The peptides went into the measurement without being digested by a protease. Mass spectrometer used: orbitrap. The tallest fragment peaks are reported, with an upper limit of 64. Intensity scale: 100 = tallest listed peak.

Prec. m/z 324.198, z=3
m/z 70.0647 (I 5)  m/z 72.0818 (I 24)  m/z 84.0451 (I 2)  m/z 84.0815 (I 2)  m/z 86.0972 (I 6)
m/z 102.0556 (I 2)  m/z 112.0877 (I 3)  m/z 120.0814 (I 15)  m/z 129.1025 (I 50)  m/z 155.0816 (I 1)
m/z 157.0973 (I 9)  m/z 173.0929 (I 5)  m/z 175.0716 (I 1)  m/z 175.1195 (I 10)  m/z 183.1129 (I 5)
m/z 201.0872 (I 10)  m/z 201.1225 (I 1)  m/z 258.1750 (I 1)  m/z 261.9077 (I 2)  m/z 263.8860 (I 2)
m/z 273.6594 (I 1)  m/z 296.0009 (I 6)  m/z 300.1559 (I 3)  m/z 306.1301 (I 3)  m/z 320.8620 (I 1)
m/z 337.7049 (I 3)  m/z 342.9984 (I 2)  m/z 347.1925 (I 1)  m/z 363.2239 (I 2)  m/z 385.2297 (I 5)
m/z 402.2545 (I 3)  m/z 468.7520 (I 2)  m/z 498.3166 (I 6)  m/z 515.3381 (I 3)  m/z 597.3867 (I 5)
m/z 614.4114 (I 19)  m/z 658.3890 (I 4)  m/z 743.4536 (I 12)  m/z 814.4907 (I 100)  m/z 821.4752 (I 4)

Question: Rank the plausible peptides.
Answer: GVAEVLARR
Match probability: 99%

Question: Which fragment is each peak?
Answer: y_1 +R at 175.1195, y_3 +AR at 402.2545, y_4 +L at 515.3381, y_4^2 at 258.1750, y_5 +V at 614.4114, y_6 +E at 743.4536, y_7 +A at 814.4907, b_2 +GV at 157.0973, y_3-NH3 at 385.2297, y_4-NH3 at 498.3166, y_5-NH3 at 597.3867, y_6-H2O^2 at 363.2239, a_2 at 129.1025, int AE-CO at 173.0929, int AE at 201.0872, int VAE at 300.1559, V immonium at 72.0818, E-H2O immonium at 84.0451, L/I immonium at 86.0972, E immonium at 102.0556, R-NH3 immonium at 112.0877

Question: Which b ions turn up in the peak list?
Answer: b2.

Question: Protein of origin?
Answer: 2-oxoglutarate and iron-dependent oxygenase domain-containing protein 3 (OGFOD3, Q6PK18), residues 69 to 77.